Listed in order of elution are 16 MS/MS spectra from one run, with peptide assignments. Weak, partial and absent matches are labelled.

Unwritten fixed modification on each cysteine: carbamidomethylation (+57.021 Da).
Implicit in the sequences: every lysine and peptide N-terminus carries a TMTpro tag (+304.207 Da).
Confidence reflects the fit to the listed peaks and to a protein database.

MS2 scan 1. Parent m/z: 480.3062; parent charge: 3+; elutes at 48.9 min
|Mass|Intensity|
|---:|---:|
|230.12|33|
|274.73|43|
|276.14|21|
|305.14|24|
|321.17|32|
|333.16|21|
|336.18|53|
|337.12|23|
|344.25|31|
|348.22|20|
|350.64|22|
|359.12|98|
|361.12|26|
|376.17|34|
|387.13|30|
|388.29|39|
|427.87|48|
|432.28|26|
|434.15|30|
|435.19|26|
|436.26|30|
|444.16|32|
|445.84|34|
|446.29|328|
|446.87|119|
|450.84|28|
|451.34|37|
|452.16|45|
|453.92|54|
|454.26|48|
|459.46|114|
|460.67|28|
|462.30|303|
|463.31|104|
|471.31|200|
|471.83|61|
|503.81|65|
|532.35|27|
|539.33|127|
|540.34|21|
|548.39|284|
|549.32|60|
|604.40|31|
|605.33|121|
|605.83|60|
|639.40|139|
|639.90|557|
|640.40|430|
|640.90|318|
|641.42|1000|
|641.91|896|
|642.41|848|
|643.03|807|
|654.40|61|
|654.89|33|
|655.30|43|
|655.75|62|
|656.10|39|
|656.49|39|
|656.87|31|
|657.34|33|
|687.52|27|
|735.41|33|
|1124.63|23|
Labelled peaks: 348.22 -> a1, 359.12 -> b4-H2O++, 376.17 -> b1, 446.29 -> b5++, 450.84 -> y5++, 451.34 -> y1, 532.35 -> y6++, 539.33 -> b2, 540.34 -> b2 iso1, 548.39 -> y2, 549.32 -> y2 iso1, 735.41 -> b4
Putative peptide: AYPVRPK [90%]

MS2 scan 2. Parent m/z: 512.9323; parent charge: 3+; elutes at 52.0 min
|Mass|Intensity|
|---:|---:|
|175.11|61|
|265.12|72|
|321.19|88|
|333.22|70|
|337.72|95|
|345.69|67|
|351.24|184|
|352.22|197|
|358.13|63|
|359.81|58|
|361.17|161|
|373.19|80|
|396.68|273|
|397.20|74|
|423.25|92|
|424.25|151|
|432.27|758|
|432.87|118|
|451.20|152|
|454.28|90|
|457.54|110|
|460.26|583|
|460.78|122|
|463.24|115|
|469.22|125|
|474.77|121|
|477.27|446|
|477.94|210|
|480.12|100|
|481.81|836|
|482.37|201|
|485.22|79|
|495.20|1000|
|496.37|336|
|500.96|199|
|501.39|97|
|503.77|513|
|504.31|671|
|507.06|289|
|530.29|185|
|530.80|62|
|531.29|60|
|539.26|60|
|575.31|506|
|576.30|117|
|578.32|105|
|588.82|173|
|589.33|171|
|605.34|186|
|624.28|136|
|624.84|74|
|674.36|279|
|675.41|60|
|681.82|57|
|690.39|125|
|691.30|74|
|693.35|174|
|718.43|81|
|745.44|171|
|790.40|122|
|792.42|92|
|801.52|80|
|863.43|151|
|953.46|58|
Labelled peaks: 175.11 -> y1, 337.72 -> y6++, 373.19 -> y7++, 432.27 -> b6++, 480.12 -> y9++, 481.81 -> b7++, 504.31 -> y4, 507.06 -> parent-H2O+++, 575.31 -> y5, 576.30 -> y5 iso1, 578.32 -> b3, 674.36 -> y6, 681.82 -> b11++, 693.35 -> b4, 745.44 -> y7, 792.42 -> b5, 863.43 -> b6
Putative peptide: DTGDVAVADDVR [95%]

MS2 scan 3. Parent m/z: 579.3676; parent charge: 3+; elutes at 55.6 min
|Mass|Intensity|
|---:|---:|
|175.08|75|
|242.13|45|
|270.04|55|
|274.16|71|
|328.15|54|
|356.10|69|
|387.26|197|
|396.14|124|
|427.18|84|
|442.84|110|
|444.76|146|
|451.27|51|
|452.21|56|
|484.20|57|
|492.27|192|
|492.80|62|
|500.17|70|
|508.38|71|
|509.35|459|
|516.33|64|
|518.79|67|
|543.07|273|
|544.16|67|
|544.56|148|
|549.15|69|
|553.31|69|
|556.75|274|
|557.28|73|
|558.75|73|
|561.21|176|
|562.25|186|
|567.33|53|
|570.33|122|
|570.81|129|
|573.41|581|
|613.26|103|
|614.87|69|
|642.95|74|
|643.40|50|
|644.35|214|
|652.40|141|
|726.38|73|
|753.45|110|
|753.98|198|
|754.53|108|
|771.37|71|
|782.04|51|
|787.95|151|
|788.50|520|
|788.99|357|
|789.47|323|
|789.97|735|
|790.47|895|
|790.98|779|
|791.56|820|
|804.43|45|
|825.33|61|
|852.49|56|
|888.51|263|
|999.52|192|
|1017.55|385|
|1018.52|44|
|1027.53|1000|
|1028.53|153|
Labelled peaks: 427.18 -> y6++, 442.84 -> b2++, 451.27 -> y1, 452.21 -> b1, 492.27 -> b3++, 508.38 -> y2, 543.07 -> b4++, 573.41 -> parent-H2O+++, 614.87 -> b6++, 642.95 -> y7++, 652.40 -> y4, 753.45 -> y5, 852.49 -> y6
Putative peptide: FKVTGSGK [90%]

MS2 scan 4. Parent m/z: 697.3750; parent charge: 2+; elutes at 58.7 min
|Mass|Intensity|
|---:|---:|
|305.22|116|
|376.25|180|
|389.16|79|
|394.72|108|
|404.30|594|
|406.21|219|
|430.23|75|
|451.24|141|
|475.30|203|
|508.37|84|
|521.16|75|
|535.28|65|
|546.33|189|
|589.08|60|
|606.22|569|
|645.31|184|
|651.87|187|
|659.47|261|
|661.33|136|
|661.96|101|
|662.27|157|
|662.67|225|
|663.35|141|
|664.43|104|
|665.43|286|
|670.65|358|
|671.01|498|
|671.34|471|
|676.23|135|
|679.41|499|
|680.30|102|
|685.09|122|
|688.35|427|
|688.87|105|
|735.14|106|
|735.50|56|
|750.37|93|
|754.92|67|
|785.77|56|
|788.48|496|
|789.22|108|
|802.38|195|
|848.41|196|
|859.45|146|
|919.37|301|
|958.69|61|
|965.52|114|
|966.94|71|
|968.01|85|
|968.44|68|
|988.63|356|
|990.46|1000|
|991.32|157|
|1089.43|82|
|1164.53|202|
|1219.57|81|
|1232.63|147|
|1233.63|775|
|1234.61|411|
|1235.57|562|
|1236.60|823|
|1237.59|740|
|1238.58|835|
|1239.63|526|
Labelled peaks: 376.25 -> a1, 389.16 -> y3-NH3, 404.30 -> b1, 406.21 -> y3, 475.30 -> b2, 535.28 -> y4, 546.33 -> b3, 606.22 -> y5, 659.47 -> b4, 688.35 -> parent-H2O++, 735.50 -> y6, 788.48 -> b5, 848.41 -> y7, 859.45 -> b6, 919.37 -> y8, 988.63 -> b7, 990.46 -> y9, 991.32 -> y9 iso1, 1219.57 -> b9
Putative peptide: VAALEAECAR [99%]

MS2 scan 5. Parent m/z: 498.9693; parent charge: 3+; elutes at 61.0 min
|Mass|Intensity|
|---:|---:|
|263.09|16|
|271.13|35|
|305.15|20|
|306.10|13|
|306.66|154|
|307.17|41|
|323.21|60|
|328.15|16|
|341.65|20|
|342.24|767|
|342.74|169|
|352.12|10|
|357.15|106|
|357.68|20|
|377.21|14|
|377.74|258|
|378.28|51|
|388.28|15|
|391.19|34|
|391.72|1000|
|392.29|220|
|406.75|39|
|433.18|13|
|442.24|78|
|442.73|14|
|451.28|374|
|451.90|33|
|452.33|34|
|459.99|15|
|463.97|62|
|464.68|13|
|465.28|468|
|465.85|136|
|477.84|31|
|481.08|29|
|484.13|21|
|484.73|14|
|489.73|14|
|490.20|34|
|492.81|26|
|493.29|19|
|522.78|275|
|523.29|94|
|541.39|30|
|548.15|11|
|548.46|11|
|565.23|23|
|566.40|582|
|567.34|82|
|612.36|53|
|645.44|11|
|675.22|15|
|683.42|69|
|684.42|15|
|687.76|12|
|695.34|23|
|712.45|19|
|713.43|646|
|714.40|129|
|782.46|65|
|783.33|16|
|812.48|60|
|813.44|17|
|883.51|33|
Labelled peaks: 271.13 -> b2++, 306.66 -> b3++, 342.24 -> b4++, 357.15 -> y3++, 391.72 -> b5++, 406.75 -> y4++, 451.28 -> y1, 465.28 -> b6++, 477.84 -> y6++, 522.78 -> b7++, 541.39 -> b2, 566.40 -> y2, 567.34 -> y2 iso1, 612.36 -> b3, 683.42 -> b4, 684.42 -> b4 iso1, 695.34 -> y3-H2O, 713.43 -> y3, 714.40 -> y3 iso1, 782.46 -> b5, 783.33 -> b5 iso1, 812.48 -> y4, 813.44 -> y4 iso1, 883.51 -> y5
Putative peptide: HVAAVFDK [99%]

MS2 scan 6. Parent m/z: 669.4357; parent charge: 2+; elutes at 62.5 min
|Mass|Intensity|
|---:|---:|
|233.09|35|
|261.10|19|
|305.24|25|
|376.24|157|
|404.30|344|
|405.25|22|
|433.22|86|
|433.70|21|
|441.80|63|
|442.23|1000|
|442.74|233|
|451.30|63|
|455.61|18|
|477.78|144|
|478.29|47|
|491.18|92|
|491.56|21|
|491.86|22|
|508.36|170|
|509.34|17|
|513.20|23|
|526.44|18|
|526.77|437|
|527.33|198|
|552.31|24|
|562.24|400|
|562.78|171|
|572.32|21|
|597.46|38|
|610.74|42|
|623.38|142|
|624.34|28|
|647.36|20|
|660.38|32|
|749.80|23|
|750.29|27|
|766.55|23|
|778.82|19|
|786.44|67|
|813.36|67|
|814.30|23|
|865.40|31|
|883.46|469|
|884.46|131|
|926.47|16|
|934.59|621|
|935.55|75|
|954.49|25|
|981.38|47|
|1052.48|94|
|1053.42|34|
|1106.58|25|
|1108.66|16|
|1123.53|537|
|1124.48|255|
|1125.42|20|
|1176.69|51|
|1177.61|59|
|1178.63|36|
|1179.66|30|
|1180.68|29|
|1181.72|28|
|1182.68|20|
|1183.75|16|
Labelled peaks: 376.24 -> a1, 404.30 -> b1, 405.25 -> b1 iso1, 433.22 -> y1-H2O, 451.30 -> y1, 552.31 -> y2, 572.32 -> b3, 660.38 -> parent-H2O++, 766.55 -> y4, 786.44 -> b5, 934.59 -> y6, 935.55 -> y6 iso1
Putative peptide: VPATLTK [90%]

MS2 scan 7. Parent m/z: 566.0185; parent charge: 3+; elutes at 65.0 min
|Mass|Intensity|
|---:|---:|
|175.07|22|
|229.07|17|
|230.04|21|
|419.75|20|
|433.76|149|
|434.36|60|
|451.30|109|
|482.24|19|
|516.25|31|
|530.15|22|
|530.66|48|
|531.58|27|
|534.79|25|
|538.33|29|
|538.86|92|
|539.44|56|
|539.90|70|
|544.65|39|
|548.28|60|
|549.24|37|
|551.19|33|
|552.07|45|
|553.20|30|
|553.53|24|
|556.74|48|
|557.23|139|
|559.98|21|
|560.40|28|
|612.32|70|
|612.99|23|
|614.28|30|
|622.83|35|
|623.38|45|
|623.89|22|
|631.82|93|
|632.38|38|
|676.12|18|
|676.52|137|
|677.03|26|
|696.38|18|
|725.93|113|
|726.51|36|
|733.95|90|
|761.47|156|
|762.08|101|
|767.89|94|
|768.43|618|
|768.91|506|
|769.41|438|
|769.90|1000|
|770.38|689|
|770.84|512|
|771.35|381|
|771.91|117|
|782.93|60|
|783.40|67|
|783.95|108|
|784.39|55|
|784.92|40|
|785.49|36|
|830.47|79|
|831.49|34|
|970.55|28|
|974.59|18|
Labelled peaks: 175.07 -> y1, 433.76 -> b2++, 434.36 -> b1, 538.86 -> b4++, 631.82 -> y8++, 676.52 -> b6++, 725.93 -> b7++, 761.47 -> b8++, 830.47 -> y7, 831.49 -> y7 iso1
Putative peptide: EKPLFQVAR [90%]

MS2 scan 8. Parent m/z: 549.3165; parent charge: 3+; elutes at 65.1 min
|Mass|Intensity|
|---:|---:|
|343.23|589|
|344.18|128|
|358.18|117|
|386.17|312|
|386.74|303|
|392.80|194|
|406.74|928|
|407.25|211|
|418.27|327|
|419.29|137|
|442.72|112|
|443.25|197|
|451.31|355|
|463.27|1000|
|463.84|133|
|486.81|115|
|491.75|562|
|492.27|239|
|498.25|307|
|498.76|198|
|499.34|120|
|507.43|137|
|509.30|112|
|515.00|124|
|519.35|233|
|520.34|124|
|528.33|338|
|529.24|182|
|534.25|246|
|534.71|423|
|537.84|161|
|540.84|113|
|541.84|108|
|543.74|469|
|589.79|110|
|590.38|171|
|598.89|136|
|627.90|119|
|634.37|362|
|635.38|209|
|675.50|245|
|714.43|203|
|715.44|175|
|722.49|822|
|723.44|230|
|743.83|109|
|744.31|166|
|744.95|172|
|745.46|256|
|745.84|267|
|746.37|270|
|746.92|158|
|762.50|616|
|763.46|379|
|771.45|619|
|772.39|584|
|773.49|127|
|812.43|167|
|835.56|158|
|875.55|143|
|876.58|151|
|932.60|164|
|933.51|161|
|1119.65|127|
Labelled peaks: 386.74 -> y8++, 675.50 -> b3, 746.37 -> b4
Putative peptide: ALWAGAAGDVAALR [50%]

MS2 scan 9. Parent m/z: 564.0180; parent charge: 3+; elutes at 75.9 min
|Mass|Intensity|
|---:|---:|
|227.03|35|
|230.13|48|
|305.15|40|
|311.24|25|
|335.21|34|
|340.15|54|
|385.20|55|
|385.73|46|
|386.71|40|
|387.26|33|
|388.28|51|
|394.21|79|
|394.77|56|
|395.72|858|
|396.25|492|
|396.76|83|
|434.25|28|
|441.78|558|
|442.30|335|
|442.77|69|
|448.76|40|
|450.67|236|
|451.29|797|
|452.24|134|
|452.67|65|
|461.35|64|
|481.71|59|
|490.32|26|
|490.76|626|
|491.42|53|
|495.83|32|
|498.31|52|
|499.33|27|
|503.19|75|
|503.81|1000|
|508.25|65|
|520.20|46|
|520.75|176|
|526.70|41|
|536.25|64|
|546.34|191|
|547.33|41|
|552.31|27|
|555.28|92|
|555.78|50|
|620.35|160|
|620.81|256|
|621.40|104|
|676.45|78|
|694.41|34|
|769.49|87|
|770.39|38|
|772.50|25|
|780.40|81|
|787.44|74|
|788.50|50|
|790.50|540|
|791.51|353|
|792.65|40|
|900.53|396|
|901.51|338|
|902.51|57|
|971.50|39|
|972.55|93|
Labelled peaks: 395.72 -> y4++, 441.78 -> b7-H2O++, 450.67 -> b7++, 451.29 -> y1, 461.35 -> b2, 546.34 -> y2-H2O, 555.28 -> b9-H2O++ or b9-NH3++, 620.81 -> b10++, 676.45 -> y3-NH3, 769.49 -> b6-H2O, 770.39 -> b6-H2O iso1, 772.50 -> y4-H2O, 787.44 -> b6, 790.50 -> y4, 791.51 -> y4 iso1, 900.53 -> b7
Putative peptide: GVPGATLPELK [99%]

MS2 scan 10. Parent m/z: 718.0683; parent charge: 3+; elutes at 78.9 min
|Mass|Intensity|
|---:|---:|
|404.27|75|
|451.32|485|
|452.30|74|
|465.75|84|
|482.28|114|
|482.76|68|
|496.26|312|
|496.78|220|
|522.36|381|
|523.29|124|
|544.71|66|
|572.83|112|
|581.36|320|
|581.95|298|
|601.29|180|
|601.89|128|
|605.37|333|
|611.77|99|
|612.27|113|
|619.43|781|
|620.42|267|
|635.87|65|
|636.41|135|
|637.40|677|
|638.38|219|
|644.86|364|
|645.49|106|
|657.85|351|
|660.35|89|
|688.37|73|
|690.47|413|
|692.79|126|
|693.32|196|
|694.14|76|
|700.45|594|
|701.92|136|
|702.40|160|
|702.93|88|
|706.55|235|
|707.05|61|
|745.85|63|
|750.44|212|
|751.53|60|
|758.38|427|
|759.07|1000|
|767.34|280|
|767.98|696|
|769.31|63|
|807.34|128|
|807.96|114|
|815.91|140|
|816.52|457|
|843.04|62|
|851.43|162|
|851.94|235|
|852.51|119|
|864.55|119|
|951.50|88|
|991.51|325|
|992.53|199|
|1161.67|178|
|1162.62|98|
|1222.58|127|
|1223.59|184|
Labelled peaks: 451.32 -> y1, 452.30 -> y1 iso1, 465.75 -> y6++, 522.36 -> y2, 523.29 -> y2 iso1, 612.27 -> b8++, 619.43 -> y3, 620.42 -> y3 iso1, 660.35 -> b9++, 702.40 -> y4-H2O, 758.38 -> b11-H2O++, 767.34 -> b11++, 815.91 -> b12++, 851.43 -> b13++, 1222.58 -> b8
Putative peptide: DIFGDQQNPLTPAK [90%]

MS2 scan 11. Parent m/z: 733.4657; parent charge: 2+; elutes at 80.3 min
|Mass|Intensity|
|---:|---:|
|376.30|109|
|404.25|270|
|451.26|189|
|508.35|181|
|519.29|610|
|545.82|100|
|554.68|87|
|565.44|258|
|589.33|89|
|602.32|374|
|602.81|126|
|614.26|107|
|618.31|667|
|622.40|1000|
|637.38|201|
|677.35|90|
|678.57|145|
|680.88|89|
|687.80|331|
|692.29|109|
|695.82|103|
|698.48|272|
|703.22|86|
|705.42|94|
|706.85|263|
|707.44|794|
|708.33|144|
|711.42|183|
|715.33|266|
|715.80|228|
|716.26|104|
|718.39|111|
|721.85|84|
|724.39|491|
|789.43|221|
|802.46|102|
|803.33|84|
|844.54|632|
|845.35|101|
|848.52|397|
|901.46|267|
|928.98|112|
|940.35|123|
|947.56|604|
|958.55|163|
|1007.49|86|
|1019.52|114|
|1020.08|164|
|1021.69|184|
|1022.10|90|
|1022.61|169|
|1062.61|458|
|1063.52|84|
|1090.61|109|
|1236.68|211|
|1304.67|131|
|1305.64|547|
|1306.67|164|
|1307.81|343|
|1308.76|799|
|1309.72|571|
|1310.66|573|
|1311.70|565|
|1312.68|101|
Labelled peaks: 376.30 -> a1, 404.25 -> b1, 451.26 -> y1, 508.35 -> y2, 519.29 -> b2, 565.44 -> y3, 618.31 -> b3, 622.40 -> y4, 718.39 -> y5-NH3, 724.39 -> parent-H2O++, 844.54 -> b5, 845.35 -> b5 iso1, 848.52 -> y6, 901.46 -> b6, 947.56 -> y7, 958.55 -> b7, 1062.61 -> y8, 1063.52 -> y8 iso1
Putative peptide: VDVLLGGGK [99%]

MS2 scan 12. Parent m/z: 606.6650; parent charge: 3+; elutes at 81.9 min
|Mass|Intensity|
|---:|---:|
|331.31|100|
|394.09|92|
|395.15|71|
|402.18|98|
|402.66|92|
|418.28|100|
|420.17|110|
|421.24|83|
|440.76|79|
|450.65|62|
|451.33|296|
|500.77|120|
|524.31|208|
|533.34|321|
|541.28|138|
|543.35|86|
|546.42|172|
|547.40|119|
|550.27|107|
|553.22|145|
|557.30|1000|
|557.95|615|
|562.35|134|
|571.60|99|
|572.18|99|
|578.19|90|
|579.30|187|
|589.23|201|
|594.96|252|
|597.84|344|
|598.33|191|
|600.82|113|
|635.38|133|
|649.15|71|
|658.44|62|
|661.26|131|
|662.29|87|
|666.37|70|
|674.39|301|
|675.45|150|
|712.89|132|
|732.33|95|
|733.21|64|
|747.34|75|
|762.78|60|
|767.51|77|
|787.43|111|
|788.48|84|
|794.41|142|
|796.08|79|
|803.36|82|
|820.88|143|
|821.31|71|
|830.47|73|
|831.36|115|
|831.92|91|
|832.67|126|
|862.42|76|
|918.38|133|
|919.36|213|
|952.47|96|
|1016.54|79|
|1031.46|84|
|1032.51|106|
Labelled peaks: 331.31 -> y5++, 402.18 -> y7++, 418.28 -> b1, 524.31 -> y4, 546.42 -> b2, 579.30 -> b8++, 600.82 -> parent-H2O+++, 661.26 -> y5, 674.39 -> b3, 675.45 -> b3 iso1, 712.89 -> b10++, 732.33 -> y6, 787.43 -> b4, 794.41 -> b11++, 803.36 -> y7, 918.38 -> y8, 1031.46 -> y9
Putative peptide: IQQILDAAHEYGR [99%]

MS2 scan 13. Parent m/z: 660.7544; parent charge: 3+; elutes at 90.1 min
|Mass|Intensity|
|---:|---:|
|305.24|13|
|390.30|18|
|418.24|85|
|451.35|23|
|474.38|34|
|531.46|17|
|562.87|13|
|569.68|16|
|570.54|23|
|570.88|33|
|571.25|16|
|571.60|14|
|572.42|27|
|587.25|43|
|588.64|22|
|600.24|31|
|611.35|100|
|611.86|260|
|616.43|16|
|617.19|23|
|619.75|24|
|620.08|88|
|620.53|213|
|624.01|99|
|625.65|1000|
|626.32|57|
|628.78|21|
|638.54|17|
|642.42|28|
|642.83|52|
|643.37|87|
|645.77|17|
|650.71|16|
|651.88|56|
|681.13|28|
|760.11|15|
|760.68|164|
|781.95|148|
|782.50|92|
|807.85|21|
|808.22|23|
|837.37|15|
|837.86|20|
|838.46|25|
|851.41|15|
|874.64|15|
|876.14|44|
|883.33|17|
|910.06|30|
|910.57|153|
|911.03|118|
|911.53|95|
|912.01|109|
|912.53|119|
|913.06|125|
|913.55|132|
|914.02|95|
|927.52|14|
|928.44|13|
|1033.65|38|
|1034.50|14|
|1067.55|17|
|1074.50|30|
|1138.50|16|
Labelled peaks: 418.24 -> b1, 474.38 -> b3++, 572.42 -> b5++, 781.95 -> y11++, 1033.65 -> y9, 1034.50 -> y9 iso1
Putative peptide: LPKPVYVLSSIR [90%]

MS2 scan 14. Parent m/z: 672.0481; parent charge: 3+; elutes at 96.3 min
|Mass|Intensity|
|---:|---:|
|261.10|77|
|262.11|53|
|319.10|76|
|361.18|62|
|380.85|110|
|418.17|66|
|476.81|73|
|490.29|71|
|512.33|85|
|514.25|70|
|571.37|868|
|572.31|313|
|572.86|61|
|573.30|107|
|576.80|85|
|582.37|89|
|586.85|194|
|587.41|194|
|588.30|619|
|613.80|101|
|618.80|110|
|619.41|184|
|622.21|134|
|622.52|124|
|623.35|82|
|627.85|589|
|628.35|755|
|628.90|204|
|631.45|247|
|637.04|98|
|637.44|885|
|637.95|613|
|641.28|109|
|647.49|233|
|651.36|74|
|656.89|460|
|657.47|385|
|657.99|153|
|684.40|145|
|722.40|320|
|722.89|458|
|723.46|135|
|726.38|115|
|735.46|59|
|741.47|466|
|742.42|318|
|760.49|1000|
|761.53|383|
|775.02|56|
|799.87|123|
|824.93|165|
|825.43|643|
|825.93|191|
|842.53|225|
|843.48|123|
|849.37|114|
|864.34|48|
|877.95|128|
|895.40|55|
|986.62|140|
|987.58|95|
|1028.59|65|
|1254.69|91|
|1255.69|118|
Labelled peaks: 361.18 -> y3, 571.37 -> y5, 572.31 -> y5 iso1, 586.85 -> b8++, 627.85 -> y11++, 637.44 -> b9++, 647.49 -> b4, 656.89 -> b10-H2O++, 684.40 -> y6, 722.89 -> b11++, 741.47 -> y7, 760.49 -> b5, 761.53 -> b5 iso1, 842.53 -> y8, 843.48 -> y8 iso1, 986.62 -> b7, 987.58 -> b7 iso1, 1028.59 -> y9, 1254.69 -> y11, 1255.69 -> b9-H2O
Putative peptide: LGTALPEWTGLPLGER [99%]

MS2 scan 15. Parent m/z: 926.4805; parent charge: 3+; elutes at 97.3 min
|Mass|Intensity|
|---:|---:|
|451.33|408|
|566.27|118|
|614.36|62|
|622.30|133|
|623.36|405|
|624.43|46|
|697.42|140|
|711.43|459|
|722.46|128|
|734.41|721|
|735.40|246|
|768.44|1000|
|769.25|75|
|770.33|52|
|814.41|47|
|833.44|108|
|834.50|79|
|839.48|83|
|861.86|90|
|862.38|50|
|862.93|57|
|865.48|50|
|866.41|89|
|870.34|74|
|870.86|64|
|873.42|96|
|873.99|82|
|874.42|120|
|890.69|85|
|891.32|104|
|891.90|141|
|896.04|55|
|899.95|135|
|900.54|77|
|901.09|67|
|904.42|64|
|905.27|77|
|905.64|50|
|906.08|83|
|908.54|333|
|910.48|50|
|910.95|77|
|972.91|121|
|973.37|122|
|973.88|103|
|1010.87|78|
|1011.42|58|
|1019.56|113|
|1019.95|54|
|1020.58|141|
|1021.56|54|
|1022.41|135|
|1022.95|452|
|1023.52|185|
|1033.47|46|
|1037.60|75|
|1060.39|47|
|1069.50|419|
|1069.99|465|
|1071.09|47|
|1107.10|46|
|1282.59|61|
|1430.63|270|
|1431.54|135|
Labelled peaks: 451.33 -> y1, 566.27 -> y2, 711.43 -> y10-H2O++, 734.41 -> y4, 735.40 -> y4 iso1, 833.44 -> y5, 861.86 -> b13-H2O++, 870.86 -> b13++, 873.42 -> y13++, 890.69 -> b14-H2O++, 904.42 -> b6, 973.37 -> b15++, 1019.56 -> y7-H2O, 1020.58 -> y7-NH3, 1021.56 -> y7-NH3 iso1, 1022.95 -> b16++, 1033.47 -> b7, 1037.60 -> y7
Putative peptide: GDISNLETFGESWGFVPADK [90%]

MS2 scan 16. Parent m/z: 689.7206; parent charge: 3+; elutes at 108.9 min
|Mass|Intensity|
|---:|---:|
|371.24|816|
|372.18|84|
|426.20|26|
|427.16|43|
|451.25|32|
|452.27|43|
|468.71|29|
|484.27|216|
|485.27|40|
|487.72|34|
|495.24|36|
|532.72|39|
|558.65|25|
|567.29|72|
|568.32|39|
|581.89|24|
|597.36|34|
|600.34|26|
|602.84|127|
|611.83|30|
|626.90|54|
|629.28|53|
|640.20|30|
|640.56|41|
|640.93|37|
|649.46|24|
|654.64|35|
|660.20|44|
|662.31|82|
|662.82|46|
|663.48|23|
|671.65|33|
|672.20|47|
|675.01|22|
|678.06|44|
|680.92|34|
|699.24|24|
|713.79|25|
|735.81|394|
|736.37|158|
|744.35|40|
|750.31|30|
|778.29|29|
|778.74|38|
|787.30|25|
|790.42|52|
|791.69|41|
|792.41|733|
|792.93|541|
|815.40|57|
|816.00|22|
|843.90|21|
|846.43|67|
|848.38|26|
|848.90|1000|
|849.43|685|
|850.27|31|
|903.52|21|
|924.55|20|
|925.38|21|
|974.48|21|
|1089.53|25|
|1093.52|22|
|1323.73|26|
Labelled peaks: 371.24 -> y3, 372.18 -> y3 iso1, 484.27 -> y4, 485.27 -> y4 iso1, 597.36 -> y5, 662.31 -> b10++, 735.81 -> b11++, 790.42 -> b5, 792.41 -> b12++, 815.40 -> y7, 848.90 -> b13++, 903.52 -> b6, 974.48 -> b7, 1089.53 -> b8, 1093.52 -> y9, 1323.73 -> b10
Putative peptide: GVTDIIADYAM(+15.99)LLPVR [90%]

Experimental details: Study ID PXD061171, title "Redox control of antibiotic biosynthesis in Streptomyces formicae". The sample was prepared from Streptomyces formicae. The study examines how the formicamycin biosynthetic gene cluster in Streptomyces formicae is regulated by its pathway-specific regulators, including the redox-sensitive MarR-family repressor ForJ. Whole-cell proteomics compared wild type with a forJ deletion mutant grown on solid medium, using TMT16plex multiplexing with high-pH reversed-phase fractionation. Experimental condition: material: whole-cell biomass; medium: SFM agar; time: 5 days growth. Protein cleavage by trypsin. Mass spectrometer: Orbitrap Eclipse. Fragmentation method: CID. Expect fragment mass errors of up to 0.5 m/z.